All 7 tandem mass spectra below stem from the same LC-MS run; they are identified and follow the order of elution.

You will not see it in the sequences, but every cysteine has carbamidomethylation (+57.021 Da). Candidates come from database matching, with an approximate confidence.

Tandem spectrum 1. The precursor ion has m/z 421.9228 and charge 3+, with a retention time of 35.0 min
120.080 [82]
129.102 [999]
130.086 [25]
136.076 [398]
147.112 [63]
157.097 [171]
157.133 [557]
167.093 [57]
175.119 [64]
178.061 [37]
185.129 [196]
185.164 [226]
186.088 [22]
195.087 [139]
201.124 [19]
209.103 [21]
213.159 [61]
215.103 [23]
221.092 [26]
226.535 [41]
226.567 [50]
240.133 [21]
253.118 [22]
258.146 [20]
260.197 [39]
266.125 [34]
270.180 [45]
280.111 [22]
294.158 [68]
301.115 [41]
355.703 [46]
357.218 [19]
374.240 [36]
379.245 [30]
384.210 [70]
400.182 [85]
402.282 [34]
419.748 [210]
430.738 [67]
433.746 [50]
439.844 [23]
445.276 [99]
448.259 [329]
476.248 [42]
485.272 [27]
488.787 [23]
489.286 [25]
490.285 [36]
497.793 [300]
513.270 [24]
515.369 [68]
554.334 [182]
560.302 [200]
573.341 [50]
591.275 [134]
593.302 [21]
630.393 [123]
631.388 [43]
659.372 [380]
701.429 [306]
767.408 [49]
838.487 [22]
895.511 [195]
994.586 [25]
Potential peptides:
- GVIVGHADIVRK | 0.99
Monoisotopic mass: 1262.7459 Da; Precursor neutral mass: 1262.747 Da; Residues the ladder does not order: G1-V2, V10-R11
Peak labels:
m/z 147.112: y1
m/z 402.282: y3
m/z 515.369: y4
m/z 630.393: y5
m/z 701.429: y6
m/z 838.487: y7
m/z 419.748: y7^2+
m/z 895.511: y8
m/z 448.259: y8^2+
m/z 994.586: y9
m/z 497.793: y9^2+
m/z 554.334: y10^2+
m/z 157.097: b2
m/z 270.180: b3
m/z 130.086: y1-NH3
m/z 488.787: y9-H2O^2+
m/z 129.102: a2
m/z 167.093: internal-GH-CO
m/z 185.164: internal-VI-CO
m/z 195.087: internal-GH
m/z 209.103: internal-HA
m/z 213.159: internal-VI
m/z 266.125: internal-GHA
m/z 294.158: internal-VGH
m/z 489.286: y9-H2O^2+ isotope

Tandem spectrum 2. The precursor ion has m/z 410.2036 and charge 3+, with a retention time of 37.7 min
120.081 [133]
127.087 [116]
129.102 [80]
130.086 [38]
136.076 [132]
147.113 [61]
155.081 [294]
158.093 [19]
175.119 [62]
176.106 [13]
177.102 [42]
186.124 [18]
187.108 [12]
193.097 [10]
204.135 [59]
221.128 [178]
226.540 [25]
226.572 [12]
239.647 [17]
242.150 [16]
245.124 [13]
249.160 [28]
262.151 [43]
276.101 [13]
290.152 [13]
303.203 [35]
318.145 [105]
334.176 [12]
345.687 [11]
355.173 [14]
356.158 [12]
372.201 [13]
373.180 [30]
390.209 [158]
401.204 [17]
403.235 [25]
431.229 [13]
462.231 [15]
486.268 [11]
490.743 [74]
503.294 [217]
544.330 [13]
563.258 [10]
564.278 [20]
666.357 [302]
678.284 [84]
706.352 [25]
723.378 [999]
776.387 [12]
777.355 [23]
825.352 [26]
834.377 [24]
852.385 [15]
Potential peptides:
- TFGFSRDDVGK | 0.99
Monoisotopic mass: 1227.5884 Da; Precursor neutral mass: 1227.589 Da; Residues the ladder does not order: S5-D8
Peak labels:
m/z 147.113: y1
m/z 204.135: y2
m/z 303.203: y3
m/z 776.387: y7
m/z 462.231: y8^2+
m/z 490.743: y9^2+
m/z 564.278: y10^2+
m/z 129.102: y1-H2O
m/z 130.086: y1-NH3
m/z 186.124: y2-H2O
m/z 187.108: y2-NH3
m/z 401.204: y4-NH3
m/z 221.128: a2
m/z 120.081: imm F

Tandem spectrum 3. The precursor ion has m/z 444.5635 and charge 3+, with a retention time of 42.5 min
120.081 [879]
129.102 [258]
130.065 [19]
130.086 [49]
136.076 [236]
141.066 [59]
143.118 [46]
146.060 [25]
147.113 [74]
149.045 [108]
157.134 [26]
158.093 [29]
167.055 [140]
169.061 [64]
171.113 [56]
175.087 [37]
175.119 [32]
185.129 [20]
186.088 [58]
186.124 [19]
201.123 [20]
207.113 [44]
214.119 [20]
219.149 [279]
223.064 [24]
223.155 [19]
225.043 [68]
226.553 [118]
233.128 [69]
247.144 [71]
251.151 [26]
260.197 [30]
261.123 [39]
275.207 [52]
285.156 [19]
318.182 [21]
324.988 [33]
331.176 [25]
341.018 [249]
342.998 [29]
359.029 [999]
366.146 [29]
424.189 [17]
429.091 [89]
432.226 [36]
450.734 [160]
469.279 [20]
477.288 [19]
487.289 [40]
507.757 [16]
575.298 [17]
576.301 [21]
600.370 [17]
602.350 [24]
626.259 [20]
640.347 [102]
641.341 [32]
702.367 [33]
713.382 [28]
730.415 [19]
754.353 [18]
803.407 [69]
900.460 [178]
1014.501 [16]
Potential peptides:
- FVANPYYW[Oxidation]KK | 0.90
Monoisotopic mass: 1330.6710 Da; Precursor neutral mass: 1330.669 Da; Residues the ladder does not order: F1-V2
Peak labels:
m/z 147.113: y1
m/z 275.207: y2
m/z 477.288: y3
m/z 640.347: y4
m/z 803.407: y5
m/z 900.460: y6
m/z 450.734: y6^2+
m/z 1014.501: y7
m/z 507.757: y7^2+
m/z 247.144: b2
m/z 318.182: b3
m/z 432.226: b4
m/z 129.102: y1-H2O
m/z 130.086: y1-NH3
m/z 219.149: a2
m/z 143.118: internal-VA-CO
m/z 158.093: internal-AN-CO
m/z 171.113: internal-VA
m/z 186.088: internal-AN
m/z 233.128: internal-PY-CO
m/z 261.123: internal-PY
m/z 285.156: internal-VAN
m/z 331.176: internal-W[Oxidation]K
m/z 366.146: internal-YW[Oxidation]
m/z 424.189: internal-PYY
m/z 626.259: internal-PYYW[Oxidation]
m/z 754.353: internal-PYYW[Oxidation]K
m/z 120.081: imm F
m/z 136.076: imm Y

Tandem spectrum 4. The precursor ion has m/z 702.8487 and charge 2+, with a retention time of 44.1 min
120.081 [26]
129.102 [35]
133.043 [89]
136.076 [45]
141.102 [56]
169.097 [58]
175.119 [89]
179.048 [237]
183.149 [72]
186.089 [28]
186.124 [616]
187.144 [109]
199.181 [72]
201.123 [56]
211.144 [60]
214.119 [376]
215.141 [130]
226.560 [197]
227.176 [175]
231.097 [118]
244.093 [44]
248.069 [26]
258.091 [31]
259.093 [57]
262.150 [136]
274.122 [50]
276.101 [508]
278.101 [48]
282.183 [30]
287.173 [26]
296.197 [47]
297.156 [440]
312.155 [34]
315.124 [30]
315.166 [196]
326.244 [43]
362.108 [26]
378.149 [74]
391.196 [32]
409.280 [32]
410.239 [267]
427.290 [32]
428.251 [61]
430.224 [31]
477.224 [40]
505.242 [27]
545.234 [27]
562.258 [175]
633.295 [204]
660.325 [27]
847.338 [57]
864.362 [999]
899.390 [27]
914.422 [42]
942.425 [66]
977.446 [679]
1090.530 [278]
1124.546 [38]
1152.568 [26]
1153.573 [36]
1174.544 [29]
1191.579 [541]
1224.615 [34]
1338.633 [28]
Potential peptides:
- NVTLICAAGNESR | 0.99
Monoisotopic mass: 1403.6827 Da; Precursor neutral mass: 1403.683 Da; Residues the ladder does not order: N1-V2, C6-A7
Peak labels:
m/z 175.119: y1
m/z 262.150: y2
m/z 391.196: y3
m/z 505.242: y4
m/z 562.258: y5
m/z 633.295: y6
m/z 864.362: y8
m/z 977.446: y9
m/z 1090.530: y10
m/z 1191.579: y11
m/z 214.119: b2
m/z 315.166: b3
m/z 428.251: b4
m/z 545.234: y5-NH3
m/z 847.338: y8-NH3
m/z 1174.544: y11-NH3
m/z 297.156: b3-H2O
m/z 410.239: b4-H2O
m/z 186.124: a2
m/z 287.173: a3
m/z 187.144: internal-TL-CO
m/z 199.181: internal-LI-CO
m/z 201.123: internal-VT
m/z 215.141: internal-TL
m/z 227.176: internal-LI
m/z 244.093: internal-NE
m/z 274.122: internal-IC
m/z 427.290: internal-VTLI
m/z 133.043: imm C(cam)

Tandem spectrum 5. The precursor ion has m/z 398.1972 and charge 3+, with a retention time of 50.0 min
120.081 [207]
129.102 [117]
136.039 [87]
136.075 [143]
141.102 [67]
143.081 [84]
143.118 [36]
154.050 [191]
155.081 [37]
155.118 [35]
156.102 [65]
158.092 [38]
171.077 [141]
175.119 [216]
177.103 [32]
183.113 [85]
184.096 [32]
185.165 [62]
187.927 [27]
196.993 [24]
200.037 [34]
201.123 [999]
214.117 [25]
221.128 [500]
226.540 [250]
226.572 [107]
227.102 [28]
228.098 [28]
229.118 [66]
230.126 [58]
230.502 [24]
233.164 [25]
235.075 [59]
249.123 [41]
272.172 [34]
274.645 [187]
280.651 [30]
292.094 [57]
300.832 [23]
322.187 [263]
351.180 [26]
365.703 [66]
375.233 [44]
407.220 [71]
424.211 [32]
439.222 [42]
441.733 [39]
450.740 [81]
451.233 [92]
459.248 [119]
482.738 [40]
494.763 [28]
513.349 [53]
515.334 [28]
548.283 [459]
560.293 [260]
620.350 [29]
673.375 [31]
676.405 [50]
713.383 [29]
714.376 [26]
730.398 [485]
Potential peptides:
- DLSM[Oxidation]GLTHFR | 0.99
Monoisotopic mass: 1191.5706 Da; Precursor neutral mass: 1191.570 Da; Residues the ladder does not order: D1-L2
Peak labels:
m/z 175.119: y1
m/z 322.187: y2
m/z 459.248: y3
m/z 230.126: y3^2+
m/z 560.293: y4
m/z 280.651: y4^2+
m/z 673.375: y5
m/z 730.398: y6
m/z 365.703: y6^2+
m/z 439.222: y7^2+
m/z 482.738: y8^2+
m/z 229.118: b2
m/z 158.092: y1-NH3
m/z 407.220: y7-CH4SO^2+
m/z 450.740: y8-CH4SO^2+
m/z 201.123: a2
m/z 235.075: internal-SM[Oxidation]
m/z 292.094: internal-SM[Oxidation]G
m/z 120.081: imm F

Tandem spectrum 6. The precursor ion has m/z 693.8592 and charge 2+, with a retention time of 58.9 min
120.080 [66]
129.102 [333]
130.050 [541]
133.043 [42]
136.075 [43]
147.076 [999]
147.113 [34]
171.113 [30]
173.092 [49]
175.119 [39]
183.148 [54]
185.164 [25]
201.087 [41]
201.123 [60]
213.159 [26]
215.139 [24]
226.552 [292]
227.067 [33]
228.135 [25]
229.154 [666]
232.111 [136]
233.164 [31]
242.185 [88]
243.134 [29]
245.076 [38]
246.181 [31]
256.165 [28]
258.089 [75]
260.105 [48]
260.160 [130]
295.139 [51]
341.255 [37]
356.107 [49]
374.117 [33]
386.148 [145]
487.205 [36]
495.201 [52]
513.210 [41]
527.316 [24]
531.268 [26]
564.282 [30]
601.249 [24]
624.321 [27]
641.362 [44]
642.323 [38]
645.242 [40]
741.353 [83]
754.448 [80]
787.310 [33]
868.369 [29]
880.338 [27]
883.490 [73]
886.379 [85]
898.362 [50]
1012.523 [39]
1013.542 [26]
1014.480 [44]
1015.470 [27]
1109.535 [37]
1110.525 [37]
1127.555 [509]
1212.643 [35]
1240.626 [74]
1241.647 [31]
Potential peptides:
- IKVGENLEEDIQ | 0.99
Monoisotopic mass: 1385.7038 Da; Precursor neutral mass: 1385.704 Da; Residues the ladder does not order: I1-K2, G4-E5
Peak labels:
m/z 147.076: y1
m/z 260.160: y2
m/z 242.185: b2
m/z 341.255: b3
m/z 527.316: b5
m/z 641.362: b6
m/z 754.448: b7
m/z 883.490: b8
m/z 1012.523: b9
m/z 1127.555: b10
m/z 564.282: b10^2+
m/z 1240.626: b11
m/z 130.050: y1-NH3
m/z 243.134: y2-NH3
m/z 487.205: y4-NH3
m/z 1109.535: b10-H2O
m/z 1110.525: b10-NH3
m/z 1212.643: a11
m/z 227.067: internal-ED-H2O
m/z 228.135: internal-NL
m/z 245.076: internal-ED
m/z 356.107: internal-EED-H2O
m/z 374.117: internal-EED

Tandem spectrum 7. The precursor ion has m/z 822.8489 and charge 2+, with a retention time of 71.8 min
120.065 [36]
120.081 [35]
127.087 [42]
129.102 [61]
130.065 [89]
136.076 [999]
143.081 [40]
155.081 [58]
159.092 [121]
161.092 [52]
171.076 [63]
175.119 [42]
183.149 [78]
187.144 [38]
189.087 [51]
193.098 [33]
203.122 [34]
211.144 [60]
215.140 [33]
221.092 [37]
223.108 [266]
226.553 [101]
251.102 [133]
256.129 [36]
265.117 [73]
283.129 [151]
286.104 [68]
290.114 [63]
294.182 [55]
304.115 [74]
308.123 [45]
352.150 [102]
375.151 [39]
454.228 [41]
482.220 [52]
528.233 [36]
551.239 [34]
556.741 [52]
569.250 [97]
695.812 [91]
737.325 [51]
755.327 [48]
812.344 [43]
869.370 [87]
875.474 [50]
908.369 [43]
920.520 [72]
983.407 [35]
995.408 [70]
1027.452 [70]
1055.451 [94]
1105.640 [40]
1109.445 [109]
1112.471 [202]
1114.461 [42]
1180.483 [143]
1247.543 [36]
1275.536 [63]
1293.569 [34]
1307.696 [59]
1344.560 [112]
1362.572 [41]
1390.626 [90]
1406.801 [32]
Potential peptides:
- VMNHSWGGWGYSYT | 0.99
Monoisotopic mass: 1643.6827 Da; Precursor neutral mass: 1643.683 Da; Residues the ladder does not order: V1-H4
Peak labels:
m/z 120.065: y1
m/z 283.129: y2
m/z 482.220: b4
m/z 569.250: b5
m/z 755.327: b6
m/z 812.344: b7
m/z 869.370: b8
m/z 1055.451: b9
m/z 528.233: b9^2+
m/z 1112.471: b10
m/z 556.741: b10^2+
m/z 1275.536: b11
m/z 1362.572: b12
m/z 265.117: y2-H2O
m/z 352.150: y3-H2O
m/z 551.239: b5-H2O
m/z 737.325: b6-H2O
m/z 1344.560: b12-H2O
m/z 203.122: a2
m/z 1027.452: a9
m/z 1247.543: a11
m/z 193.098: internal-GY-CO
m/z 221.092: internal-GY
m/z 223.108: internal-YS-CO
m/z 251.102: internal-YS
m/z 290.114: internal-GYS-H2O
m/z 308.123: internal-GYS
m/z 136.076: imm Y
m/z 159.092: imm W

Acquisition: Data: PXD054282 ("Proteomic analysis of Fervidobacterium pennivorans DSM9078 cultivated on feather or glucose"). The biological material was derived from Fervidobacterium pennivorans DSM 9078. Sample conditions: strain: DSM 9078; genome: CP003260. Digestion protease: trypsin. Recorded on Orbitrap Exploris 480.